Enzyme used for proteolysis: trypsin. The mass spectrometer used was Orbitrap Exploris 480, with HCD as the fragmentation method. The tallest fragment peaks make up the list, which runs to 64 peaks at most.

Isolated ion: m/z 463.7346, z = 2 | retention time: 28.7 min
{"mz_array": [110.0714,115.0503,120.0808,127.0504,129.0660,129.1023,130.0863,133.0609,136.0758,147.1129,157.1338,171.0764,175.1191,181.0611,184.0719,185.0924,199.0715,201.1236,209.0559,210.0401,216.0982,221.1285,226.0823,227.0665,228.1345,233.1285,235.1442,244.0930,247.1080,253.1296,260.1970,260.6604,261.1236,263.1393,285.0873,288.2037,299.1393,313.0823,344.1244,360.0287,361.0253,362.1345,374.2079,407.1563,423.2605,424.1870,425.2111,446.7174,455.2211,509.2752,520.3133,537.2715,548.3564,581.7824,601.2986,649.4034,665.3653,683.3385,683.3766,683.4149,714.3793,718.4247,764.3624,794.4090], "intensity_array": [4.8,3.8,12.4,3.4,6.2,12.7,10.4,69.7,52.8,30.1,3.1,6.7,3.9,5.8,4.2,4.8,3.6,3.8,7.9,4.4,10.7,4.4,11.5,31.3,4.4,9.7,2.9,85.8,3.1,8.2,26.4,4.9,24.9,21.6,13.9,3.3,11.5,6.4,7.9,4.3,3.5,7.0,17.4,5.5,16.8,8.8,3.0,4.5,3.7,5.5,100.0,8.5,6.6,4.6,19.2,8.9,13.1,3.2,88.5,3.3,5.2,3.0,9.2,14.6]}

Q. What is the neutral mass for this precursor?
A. M = (m/z − 1.00728) × 2 = 925.455 Da.

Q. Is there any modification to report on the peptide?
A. No, there is none to report.

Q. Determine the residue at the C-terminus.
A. K, that is, lysine.

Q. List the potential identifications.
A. DQYPYLK
Estimated confidence: confident, 99%

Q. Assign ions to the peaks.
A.
  147.1129 y1 +K
  260.1970 y2 +L
  423.2605 y3 +Y
  520.3133 y4 +P
  260.6604 y4^2+
  683.3766 y5 +Y
  244.0930 b2 +DQ
  407.1563 b3 +Y
  129.1023 y1-H2O
  130.0863 y1-NH3
  794.4090 y6-NH3
  226.0823 b2-H2O
  227.0665 b2-NH3
  216.0982 a2
  455.2211 prec-NH3^2+
  233.1285 internal YP-CO
  261.1236 internal YP
  374.2079 internal PYL
  424.1870 internal YPY
  537.2715 internal YPYL
  136.0758 imm. Y